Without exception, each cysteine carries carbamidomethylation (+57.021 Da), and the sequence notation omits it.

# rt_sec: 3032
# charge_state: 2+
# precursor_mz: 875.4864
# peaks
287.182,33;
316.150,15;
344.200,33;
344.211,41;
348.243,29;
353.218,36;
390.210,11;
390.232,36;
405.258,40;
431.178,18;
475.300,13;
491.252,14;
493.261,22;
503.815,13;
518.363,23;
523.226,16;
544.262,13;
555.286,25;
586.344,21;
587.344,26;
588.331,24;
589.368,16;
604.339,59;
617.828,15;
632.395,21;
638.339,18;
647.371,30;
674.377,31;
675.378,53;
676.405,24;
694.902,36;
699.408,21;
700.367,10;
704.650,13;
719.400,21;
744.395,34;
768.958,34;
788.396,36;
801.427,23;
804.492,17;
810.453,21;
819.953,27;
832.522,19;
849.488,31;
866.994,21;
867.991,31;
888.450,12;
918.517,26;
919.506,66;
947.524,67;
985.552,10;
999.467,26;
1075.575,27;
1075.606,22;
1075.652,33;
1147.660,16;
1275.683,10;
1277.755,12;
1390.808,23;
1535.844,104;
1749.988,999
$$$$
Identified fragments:
* 344.200 = b3-H2O
* 475.300 = b4
* 604.339 = b5
* 675.378 = b6
* 719.400 = y7
* 947.524 = y9
* 1075.606 = y10
* 1275.683 = y12
* 1535.844 = y14
* 1749.988 = precursor
Proposed peptides:
- ITFLEAKDISDLGSLK	very likely
Formula: C79H132N18O26 | Theoretical neutral mass: 1748.9560 Da | Mass error: +1.3 ppm | Share of listed intensity explained: 53% | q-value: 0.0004 | Neutral mass: 1748.958 Da | Order not shown by the fragments: I1-T2, F3-L4, D8-I9, S10-K16

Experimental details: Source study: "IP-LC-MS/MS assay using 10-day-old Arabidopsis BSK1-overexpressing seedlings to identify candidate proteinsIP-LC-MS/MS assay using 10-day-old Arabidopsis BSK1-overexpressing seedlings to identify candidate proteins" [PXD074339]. Taxonomy: Arabidopsis thaliana. The sample: material: seedlings; time: 10 days; extract: anti-GFP immunoprecipitation. Digestion of the proteins employed trypsin. Instrument and fragmentation method: timsTOF Pro, CID.